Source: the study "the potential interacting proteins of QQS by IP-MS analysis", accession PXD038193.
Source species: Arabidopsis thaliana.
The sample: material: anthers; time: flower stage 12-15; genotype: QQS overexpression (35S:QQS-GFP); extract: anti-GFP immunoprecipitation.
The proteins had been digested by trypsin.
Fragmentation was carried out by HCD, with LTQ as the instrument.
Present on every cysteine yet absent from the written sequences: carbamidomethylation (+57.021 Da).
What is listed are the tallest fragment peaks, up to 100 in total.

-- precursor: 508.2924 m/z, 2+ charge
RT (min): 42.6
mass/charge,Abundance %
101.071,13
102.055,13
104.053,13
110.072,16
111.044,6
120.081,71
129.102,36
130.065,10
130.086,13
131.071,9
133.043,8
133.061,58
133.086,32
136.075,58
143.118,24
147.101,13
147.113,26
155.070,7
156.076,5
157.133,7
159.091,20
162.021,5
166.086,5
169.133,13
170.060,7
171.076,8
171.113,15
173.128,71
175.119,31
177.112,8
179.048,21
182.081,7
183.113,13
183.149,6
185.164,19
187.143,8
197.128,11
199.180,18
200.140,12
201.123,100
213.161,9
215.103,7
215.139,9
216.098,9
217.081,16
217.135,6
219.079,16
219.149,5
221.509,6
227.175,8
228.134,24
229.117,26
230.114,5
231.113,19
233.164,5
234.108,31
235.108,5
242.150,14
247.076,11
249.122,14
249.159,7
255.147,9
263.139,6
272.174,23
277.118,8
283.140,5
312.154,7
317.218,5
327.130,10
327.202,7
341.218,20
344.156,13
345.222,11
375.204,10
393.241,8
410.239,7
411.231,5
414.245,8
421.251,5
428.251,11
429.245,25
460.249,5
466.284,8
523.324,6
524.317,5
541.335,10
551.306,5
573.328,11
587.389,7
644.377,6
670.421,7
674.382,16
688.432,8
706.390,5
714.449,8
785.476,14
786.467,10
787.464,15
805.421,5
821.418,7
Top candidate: TVLNILQTN, probability 99%
Mods: none
Theoretical neutral mass: 1014.5710 Da
Error: -0.7 ppm
Bonds covered: 5 of 8
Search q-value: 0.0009
Neutral mass: 1014.570 Da
Specificity: one end was not made by the enzyme
Order taken from the database: T1-V2, L3-N4, L6-Q7
Annotation:
- 133.061: y1
- 234.108: y2
- 201.123: b2
- 428.251: b4
- 541.335: b5
- 216.098: y2-H2O
- 217.081: y2-NH3
- 344.156: y3-H2O
- 183.113: b2-H2O
- 410.239: b4-H2O
- 523.324: b5-H2O
- 173.128: a2
- 327.202: int(VLN)
- 341.218: int(LNI)
- 101.071: immonium Q